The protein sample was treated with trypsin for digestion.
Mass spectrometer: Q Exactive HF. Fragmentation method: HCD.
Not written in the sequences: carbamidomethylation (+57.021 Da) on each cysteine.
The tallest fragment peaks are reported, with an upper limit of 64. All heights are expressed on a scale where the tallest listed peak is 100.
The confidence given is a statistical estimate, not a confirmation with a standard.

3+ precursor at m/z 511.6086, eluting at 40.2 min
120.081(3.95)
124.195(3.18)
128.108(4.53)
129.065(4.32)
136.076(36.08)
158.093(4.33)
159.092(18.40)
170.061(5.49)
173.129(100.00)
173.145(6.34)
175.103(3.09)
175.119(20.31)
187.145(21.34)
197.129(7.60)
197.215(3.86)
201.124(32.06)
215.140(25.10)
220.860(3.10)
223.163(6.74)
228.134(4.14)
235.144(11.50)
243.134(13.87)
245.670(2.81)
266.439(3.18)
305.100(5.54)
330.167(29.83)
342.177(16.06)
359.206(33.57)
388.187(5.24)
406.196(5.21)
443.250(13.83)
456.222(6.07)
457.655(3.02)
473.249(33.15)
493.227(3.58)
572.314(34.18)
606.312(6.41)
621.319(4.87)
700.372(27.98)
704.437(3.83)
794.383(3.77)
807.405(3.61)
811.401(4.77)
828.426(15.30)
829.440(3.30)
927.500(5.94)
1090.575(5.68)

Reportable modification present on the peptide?
No, none to report.

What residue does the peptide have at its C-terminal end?
Arginine, symbol R.

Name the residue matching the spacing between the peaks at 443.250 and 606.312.
The distance between the peaks is 163.062, which fits the residue mass of tyrosine (Y), 163.063.

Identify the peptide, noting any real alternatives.
SIEIYVQQVNPSR
Match confidence: 0.99
Other candidates: none in contention

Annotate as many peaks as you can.
136.076 is Imm-Y | 158.093 is y1-NH3 | 173.129 is a2 | 175.119 is y1 | 201.124 is b2 | 215.140 is internal IE-CO | 228.134 is internal VQ | 243.134 is internal IE | 330.167 is b3 | 342.177 is y3-NH3 | 359.206 is y3 | 388.187 is internal EIY-H2O | 406.196 is internal EIY | 443.250 is b4 | 456.222 is y4-NH3 | 473.249 is y4 | 572.314 is y5 | 606.312 is b5 | 700.372 is y6 | 811.401 is y7-NH3 | 828.426 is y7 | 927.500 is y8 | 1090.575 is y9